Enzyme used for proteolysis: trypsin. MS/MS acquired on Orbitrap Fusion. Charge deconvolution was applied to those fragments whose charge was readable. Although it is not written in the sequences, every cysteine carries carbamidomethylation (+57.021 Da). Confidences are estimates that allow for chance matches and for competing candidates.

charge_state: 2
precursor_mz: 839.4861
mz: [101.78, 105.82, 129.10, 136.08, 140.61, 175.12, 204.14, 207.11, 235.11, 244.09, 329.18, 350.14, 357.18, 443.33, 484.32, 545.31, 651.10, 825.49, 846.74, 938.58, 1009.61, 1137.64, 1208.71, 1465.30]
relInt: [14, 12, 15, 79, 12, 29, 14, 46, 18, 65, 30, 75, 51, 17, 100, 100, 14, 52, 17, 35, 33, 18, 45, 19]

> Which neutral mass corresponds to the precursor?
The m/z less the proton mass (1.00728), all multiplied by 2, is 1676.958 Da.

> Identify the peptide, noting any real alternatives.
DAGLIAQALGNAVPLVR
P(correct): 0.99

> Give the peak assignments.
y4 at 484.32, b3 at 244.09, y8 at 825.49, b4 at 357.18, y12 at 1208.71, y9 at 938.58, y10 at 1009.61, a4 at 329.18, y1 at 175.12

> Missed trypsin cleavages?
No.

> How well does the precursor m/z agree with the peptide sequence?
Expected m/z 839.4860; deviation +0.2 ppm.

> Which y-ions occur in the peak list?
y1, y4, y8, y9, y10 and y12.